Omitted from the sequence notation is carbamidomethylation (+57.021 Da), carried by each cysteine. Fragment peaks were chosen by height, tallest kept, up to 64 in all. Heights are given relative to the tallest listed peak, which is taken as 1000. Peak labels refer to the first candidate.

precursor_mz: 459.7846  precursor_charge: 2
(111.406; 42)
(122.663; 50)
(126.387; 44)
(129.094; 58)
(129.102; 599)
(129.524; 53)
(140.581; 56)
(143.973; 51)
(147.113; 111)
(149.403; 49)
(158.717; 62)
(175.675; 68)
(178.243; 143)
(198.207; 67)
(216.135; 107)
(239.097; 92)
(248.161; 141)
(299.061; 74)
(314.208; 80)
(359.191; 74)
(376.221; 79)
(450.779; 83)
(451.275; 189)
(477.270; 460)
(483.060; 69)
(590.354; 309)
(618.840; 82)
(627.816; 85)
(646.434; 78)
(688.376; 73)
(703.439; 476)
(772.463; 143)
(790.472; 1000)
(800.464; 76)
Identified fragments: 790.472: y7; 129.102: y1-H2O; 703.439: y6; 477.270: y4; 590.354: y5; 451.275: precursor-NH3^2+; 772.463: b7; 248.161: y2; 147.113: y1; 216.135: b2; 450.779: precursor-H2O^2+; 314.208: internal SLI; 376.221: y3; 359.191: y3-NH3
Suggested sequence: KSLITQTK
Chance of being right: 0.99
Other contenders: none close
Chemical formula: C40H75N11O13
Monoisotopic mass: 917.5546 Da
Share of listed intensity explained: 74%
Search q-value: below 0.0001
Species: Caenorhabditis elegans
Precursor neutral mass: 917.555 Da
Order taken from the database: none

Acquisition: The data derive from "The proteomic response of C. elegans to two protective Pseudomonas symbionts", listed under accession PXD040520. The sample material stems from Caenorhabditis elegans. Experimental condition: material: whole body; genotype: wild type; treatment: Escherichia coli OP50 (control); time: 12 h post L4 (young adult); medium: peptone-free medium plates. Protein digestion was performed with trypsin. Spectra from Orbitrap Fusion Lumos, fragmentation method HCD.